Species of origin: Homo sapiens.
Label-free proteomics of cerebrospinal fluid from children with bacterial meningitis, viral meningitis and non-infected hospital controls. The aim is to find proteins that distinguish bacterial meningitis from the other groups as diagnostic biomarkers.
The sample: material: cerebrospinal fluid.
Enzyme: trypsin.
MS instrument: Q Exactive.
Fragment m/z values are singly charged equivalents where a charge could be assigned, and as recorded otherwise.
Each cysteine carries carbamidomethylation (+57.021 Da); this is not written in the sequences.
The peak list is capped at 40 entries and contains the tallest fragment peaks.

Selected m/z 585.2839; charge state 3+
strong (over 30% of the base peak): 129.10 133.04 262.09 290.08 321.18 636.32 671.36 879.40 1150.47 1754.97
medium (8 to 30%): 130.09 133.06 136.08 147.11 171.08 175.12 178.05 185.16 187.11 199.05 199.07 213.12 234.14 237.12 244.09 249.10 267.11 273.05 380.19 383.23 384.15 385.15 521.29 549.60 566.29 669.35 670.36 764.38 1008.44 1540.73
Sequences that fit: {"EHLNQGSSQETDKLAP": 0.60}
Precursor neutral mass: 1752.830 Da
Fragment matches:
187.11 → y2
249.10 → b2-H2O
267.11 → b2
380.19 → b3